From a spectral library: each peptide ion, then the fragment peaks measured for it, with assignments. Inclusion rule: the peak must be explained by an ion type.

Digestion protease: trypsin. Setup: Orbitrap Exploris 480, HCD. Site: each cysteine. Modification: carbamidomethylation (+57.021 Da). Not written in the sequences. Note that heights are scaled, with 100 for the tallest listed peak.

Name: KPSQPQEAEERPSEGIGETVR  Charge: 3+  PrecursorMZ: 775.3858
• 175.119/13 <y1>
• 185.092/3 <int PS>
• 208.144/2 <b2-H2O>
• 209.128/5 <b2-NH3>
• 216.098/3 <int SQ>
• 226.118/3 <int QP>
• 226.155/19 <b2>
• 295.140/9 <int PSQ-H2O>
• 295.176/2 <b3-H2O>
• 313.150/7 <int PSQ>
• 313.187/2 <b3>
• 375.236/5 <y3>
• 424.218/9 <b4-NH3>
• 441.245/5 <b4>
• 561.297/2 <y5>
• 600.820/6 <y11(2+)>
• 640.813/6 <b11(2+)>
• 665.340/24 <y12(2+)>
• 729.859/2 <y13(2+)>
• 731.405/6 <y7>
• 732.689/17 <y20(3+)>
• 765.380/12 <y14(2+)>
• 769.383/29 <prec-H2O(3+)>
• 769.715/56 <prec-NH3(3+)>
• 795.399/3 <b7>
• 797.380/2 <b14(2+)>
• 829.902/6 <y15(2+)>
• 882.433/2 <b16(2+)>
• 893.931/5 <y16(2+)>
• 933.451/2 <y17-H2O(2+)>
• 942.457/100 <y17(2+)>
• 975.457/4 <b18(2+)>
• 995.476/6 <b9>
• 997.973/8 <y18-NH3(2+)>
• 1006.485/11 <y18(2+)>
• 1025.983/2 <b19(2+)>
• 1040.997/6 <y19-H2O(2+)>
• 1044.530/13 <y10>
• 1050.002/42 <y19(2+)>
• 1075.521/3 <b20(2+)>
• 1089.517/3 <y20-H2O(2+)>
• 1098.529/62 <y20(2+)>
• 1124.519/2 <b10>
Chance of being right: 0.99

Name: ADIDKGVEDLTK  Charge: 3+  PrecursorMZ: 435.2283
• 129.102/100 <y1-H2O>
• 130.086/24 <y1-NH3>
• 147.112/42 <y1>
• 159.076/41 <a2>
• 187.071/29 <b2>
• 230.148/6 <y2-H2O>
• 248.160/33 <y2>
• 361.244/14 <y3>
• 401.165/5 <int GVED>
• 414.234/7 <int IDKG>
• 445.252/24 <y8(2+)>
• 476.270/10 <y4>
• 493.760/6 <y9-H2O(2+)>
• 502.764/19 <y9(2+)>
• 543.274/14 <b5>
• 559.308/18 <y10(2+)>
• 582.282/4 <b6-H2O>
• 587.301/8 <y5-H2O>
• 605.313/21 <y5>
• 616.820/25 <y11(2+)>
• 704.380/9 <y6>
• 743.393/7 <y7-H2O>
• 761.402/71 <y7>
• 889.496/18 <y8>
• 1004.523/20 <y9>
Chance of being right: 0.99

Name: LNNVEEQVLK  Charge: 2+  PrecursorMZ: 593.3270
• 129.102/17 <y1-H2O>
• 130.086/11 <y1-NH3>
• 147.113/29 <y1>
• 186.124/20 <int NV-CO>
• 200.139/14 <a2>
• 211.107/30 <b2-NH3>
• 214.118/7 <int NV>
• 228.134/67 <b2>
• 229.093/19 <int NN>
• 242.186/4 <y2-H2O>
• 258.109/4 <int EQ>
• 260.197/23 <y2>
• 314.182/5 <a3>
• 325.150/11 <b3-NH3>
• 328.161/7 <int NNV>
• 342.177/37 <b3>
• 343.161/5 <int NVE>
• 357.178/7 <int EQV>
• 359.265/11 <y3>
• 369.139/10 <int EEQ-H2O>
• 387.150/15 <int EEQ>
• 413.251/6 <a4>
• 441.245/4 <b4>
• 470.298/4 <y4-NH3>
• 486.219/17 <int VEEQ>
• 487.322/15 <y4>
• 598.356/7 <y5-H2O>
• 616.366/38 <y5>
• 699.330/13 <b6>
• 727.399/15 <y6-H2O>
• 745.408/100 <y6>
• 844.477/37 <y7>
• 941.494/12 <y8-NH3>
• 958.519/72 <y8>
• 1055.536/13 <y9-NH3>
• 1072.563/24 <y9>
Chance of being right: 0.99

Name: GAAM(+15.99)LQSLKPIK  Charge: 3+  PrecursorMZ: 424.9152
• 129.066/99 <b2>
• 129.102/100 <y1-H2O>
• 130.086/35 <y1-NH3>
• 147.113/61 <y1>
• 200.104/15 <b3>
• 260.198/10 <y2>
• 332.165/12 <int AM(+15.99)L>
• 339.240/15 <y3-H2O>
• 357.250/80 <y3>
• 398.752/12 <y7-NH3(2+)>
• 463.805/24 <y8(2+)>
• 485.346/18 <y4>
• 505.325/16 <y9-CH4SO(2+)>
• 537.325/25 <y9(2+)>
• 540.842/28 <y10-CH4SO(2+)>
• 572.843/20 <y10(2+)>
• 685.461/48 <y6>
• 796.495/18 <y7-NH3>
• 813.521/39 <y7>
• 926.605/38 <y8>
Chance of being right: 0.99